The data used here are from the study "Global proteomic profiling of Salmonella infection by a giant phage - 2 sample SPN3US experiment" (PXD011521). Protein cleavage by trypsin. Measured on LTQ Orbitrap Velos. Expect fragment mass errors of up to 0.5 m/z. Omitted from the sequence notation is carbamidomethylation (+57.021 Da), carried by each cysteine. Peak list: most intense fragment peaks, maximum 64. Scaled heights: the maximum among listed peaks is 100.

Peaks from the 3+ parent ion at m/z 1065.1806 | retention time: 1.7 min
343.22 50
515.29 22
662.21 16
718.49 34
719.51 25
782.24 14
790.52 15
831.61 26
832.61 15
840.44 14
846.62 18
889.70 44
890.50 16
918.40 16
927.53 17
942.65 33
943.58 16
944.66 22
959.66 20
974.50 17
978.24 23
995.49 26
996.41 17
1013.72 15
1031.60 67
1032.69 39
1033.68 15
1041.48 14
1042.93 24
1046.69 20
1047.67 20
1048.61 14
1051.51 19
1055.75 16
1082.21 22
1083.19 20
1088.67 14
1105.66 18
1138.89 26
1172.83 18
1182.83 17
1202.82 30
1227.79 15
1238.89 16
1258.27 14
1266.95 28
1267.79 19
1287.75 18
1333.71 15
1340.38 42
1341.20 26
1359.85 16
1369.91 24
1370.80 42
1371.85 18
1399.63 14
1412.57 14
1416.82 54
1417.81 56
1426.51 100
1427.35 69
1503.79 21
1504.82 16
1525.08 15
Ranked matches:
  SAADAVFQQLGGGDVSGAM[Oxidation]QDIDLIM[Oxidation]DIPVK	0.99
Mods: oxidation on M19 and oxidation on M26
Formula: C136H221N35O49S2
Bond coverage: 16 of 30
Fragment annotation:
343.22 50 y3
515.29 22 b6
662.21 16 n/a
718.49 34 y6
719.51 25 n/a
782.24 14 y13(2+)
790.52 15 b8
831.61 26 y7
832.61 15 y7 iso1
840.44 14 n/a
846.62 18 n/a
889.70 44 y16(2+)
890.50 16 n/a
918.40 16 b9
927.53 17 n/a
942.65 33 n/a
943.58 16 n/a
944.66 22 y8
959.66 20 n/a
974.50 17 n/a
978.24 23 n/a
995.49 26 n/a
996.41 17 n/a
1013.72 15 n/a
1031.60 67 b10
1032.69 39 b10 iso1
1033.68 15 n/a
1041.48 14 n/a
1042.93 24 n/a
1046.69 20 n/a
1047.67 20 n/a
1048.61 14 n/a
1051.51 19 n/a
1055.75 16 n/a
1082.21 22 y21(2+)
1083.19 20 n/a
1088.67 14 b11
1105.66 18 n/a
1138.89 26 y22(2+)
1172.83 18 y10
1182.83 17 n/a
1202.82 30 y23(2+)
1227.79 15 n/a
1238.89 16 b25(2+)
1258.27 14 n/a
1266.95 28 y24(2+)
1267.79 19 n/a
1287.75 18 y11
1333.71 15 n/a
1340.38 42 y25(2+)
1341.20 26 n/a
1359.85 16 n/a
1369.91 24 b27(2+)
1370.80 42 n/a
1371.85 18 n/a
1399.63 14 n/a
1412.57 14 n/a
1416.82 54 b15
1417.81 56 n/a
1426.51 100 b28(2+)
1427.35 69 n/a
1503.79 21 b16
1504.82 16 b16 iso1
1525.08 15 n/a